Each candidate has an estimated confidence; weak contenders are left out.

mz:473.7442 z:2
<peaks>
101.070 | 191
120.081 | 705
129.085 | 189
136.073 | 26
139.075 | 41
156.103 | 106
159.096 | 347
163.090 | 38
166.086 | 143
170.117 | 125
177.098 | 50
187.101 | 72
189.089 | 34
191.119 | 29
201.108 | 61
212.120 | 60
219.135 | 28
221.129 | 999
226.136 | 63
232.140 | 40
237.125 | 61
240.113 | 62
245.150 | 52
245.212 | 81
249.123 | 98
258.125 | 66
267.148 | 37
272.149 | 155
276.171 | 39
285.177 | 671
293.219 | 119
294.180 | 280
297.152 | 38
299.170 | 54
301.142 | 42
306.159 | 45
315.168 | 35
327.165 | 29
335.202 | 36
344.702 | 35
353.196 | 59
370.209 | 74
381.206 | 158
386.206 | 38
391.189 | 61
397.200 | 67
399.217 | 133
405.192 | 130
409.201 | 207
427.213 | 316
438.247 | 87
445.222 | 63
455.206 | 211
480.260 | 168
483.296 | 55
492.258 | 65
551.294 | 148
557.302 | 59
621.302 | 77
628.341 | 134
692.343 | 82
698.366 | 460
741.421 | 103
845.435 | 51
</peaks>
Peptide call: TFFAWFK
How sure: 98%
Monoisotopic mass: 945.4749 Da; Precursor mass error: -1.1 ppm; Bond coverage: 5 of 6; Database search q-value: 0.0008
Fragment assignments:
120.081	F immonium
221.129	a2
249.123	b2
276.171	y2-H2O
294.180	y2
405.192	internal FAW
480.260	y3
551.294	y4
698.366	y5
845.435	y6

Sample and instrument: Proteins were cut into peptides with trypsin.